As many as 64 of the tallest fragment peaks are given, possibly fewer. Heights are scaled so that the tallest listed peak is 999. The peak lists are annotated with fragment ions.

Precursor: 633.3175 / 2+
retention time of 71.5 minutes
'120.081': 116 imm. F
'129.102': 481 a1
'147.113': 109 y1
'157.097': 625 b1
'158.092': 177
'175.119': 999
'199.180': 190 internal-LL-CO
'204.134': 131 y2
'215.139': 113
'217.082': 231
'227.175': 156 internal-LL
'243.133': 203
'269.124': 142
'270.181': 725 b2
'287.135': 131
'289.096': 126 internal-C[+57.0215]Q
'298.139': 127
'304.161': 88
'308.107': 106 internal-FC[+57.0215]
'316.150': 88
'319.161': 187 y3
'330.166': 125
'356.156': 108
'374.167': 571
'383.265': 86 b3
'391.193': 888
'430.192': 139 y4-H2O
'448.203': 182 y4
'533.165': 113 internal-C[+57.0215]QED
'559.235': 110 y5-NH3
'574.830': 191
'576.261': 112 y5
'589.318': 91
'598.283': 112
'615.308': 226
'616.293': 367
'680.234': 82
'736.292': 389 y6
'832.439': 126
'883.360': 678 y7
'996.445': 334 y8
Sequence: [+43.0058]-LLLFC[+57.0215]QEDGK
Assignment confidence: 0.90
Alternative assignments: none
Chemical formula: C55H88N14O18S
Mass error: +6.5 ppm
Protein match: Tripartite motif-containing protein 5 (TRIM5, Q9C035)
Residues: 102-111
Measured neutral mass: 1264.620 Da
Order not shown by the fragments: none

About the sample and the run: The biological source of the sample is Homo sapiens. The sample: clinical group: histologically normal; time: adult; material: CD4+ T cells; extract: basic reversed-phase peptide fractionation; method: basic reversed-phase fractionation, LTQ Orbitrap Elite; fraction: 14. Cleaved with trypsin. Acquired with HCD fragmentation.